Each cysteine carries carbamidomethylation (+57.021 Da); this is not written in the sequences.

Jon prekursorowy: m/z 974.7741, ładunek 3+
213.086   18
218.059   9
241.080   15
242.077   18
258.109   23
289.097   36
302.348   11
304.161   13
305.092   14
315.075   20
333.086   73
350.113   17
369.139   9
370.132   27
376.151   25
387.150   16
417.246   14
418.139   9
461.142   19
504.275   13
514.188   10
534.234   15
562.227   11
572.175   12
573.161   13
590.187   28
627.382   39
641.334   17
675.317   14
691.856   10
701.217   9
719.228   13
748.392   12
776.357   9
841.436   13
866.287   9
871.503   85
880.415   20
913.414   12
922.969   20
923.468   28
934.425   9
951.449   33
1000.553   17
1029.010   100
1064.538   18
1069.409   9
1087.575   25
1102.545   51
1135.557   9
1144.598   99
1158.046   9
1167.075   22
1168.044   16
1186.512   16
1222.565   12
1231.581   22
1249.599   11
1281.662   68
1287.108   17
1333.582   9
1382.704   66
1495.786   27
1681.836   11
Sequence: DGCQEEFPDYWLTHGSEPFPIIER, 0.99
Modifications: only the fixed ones
Formula: C132H184N32O42S
Error: +1.3 ppm
Cleavages seen: 17 of 23
Residues the ladder does not order: D1-C3, P8-D9, P18-F19, P20-I21, E23-R24
Labelled peaks:
304.161  y2
417.246  y3
627.382  y5
871.503  y7
1000.553  y8
1087.575  y9
1144.598  y10
1281.662  y11
641.334  y11^2
1382.704  y12
691.856  y12^2
1495.786  y13
748.392  y13^2
841.436  y14^2
922.969  y15^2
1029.010  y17^2
1102.545  y18^2
1167.075  y19^2
1231.581  y20^2
333.086  b3
461.142  b4
590.187  b5
719.228  b6
1287.108  y21-17^2
315.075  b3-18
572.175  b5-18
573.161  b5-17
701.217  b6-18
305.092  a3
213.086  PD internal
218.059  GC internal
258.109  QE internal
289.097  CQ internal
369.139  QEE-18 internal
376.151  PDY internal
387.150  QEE internal
418.139  CQE internal
562.227  PDYW internal
675.317  PDYWL internal
776.357  PDYWLT internal
923.468  y15^2 13C

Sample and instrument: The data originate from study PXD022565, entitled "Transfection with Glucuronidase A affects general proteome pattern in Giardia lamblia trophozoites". The sample was obtained from Giardia duodenalis assemblage B. Trophozoite pellets lysed in 8 M urea, reduced, alkylated, acetone precipitated, trypsin digested; 500 ng injected in triplicate on EASY-nLC 1000 C18 60 min gradient, Q Exactive HF, top-15 data-dependent acquisition. Sample conditions: strain: WBC6; material: trophozoites; genotype: wild type (untransfected); medium: modified TYI-S-33. Enzymatic digestion was performed using trypsin. Peptides were fragmented with HCD and the spectra were recorded on Q Exactive HF.